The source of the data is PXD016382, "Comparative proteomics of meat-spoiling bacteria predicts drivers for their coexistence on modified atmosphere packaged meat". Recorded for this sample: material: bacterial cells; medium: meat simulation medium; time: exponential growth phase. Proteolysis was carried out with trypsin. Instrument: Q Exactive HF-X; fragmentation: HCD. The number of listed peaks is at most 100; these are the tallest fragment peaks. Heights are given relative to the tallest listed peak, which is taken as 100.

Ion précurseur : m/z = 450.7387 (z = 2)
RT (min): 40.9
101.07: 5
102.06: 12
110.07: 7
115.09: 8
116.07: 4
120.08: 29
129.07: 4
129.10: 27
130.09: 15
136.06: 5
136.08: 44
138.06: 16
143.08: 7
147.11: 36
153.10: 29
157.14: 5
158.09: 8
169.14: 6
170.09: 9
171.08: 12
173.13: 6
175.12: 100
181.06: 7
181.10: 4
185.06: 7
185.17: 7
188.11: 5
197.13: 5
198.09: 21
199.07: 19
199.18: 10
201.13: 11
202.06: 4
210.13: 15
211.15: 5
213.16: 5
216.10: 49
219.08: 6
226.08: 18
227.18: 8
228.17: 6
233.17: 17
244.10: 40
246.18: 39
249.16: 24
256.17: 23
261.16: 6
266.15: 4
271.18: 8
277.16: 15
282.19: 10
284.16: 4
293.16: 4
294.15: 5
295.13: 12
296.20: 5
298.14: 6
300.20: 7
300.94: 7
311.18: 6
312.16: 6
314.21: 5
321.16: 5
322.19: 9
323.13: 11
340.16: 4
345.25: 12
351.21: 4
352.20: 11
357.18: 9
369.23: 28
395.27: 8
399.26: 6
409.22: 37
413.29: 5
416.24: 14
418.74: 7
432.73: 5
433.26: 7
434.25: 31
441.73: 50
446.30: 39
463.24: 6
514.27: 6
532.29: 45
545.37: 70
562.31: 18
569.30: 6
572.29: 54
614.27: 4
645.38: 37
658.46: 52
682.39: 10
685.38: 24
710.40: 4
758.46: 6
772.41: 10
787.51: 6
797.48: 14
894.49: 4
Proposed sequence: QSIYSFR
Certainty: very strong, 99%
PTMs: none; Calculated mass: 899.4501 Da; Precursor error: +14.1 ppm; Bonds covered: 6 of 6; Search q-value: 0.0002; Neutral mass: 899.463 Da; Order not fixed by the main ion series: none
Peak annotations: 175.12 -> y1, 572.29 -> y4, 441.73 -> p-H2O^2+, 216.10 -> b2, 136.08 -> immonium Y, 409.22 -> y3, 120.08 -> immonium F, 685.38 -> y5, 198.09 -> b2-H2O, 199.07 -> b2-NH3, 772.41 -> y6, 322.19 -> y2, 158.09 -> y1-NH3, 312.16 -> b3-NH3, 311.18 -> b3-H2O, 101.07 -> a1, 188.11 -> a2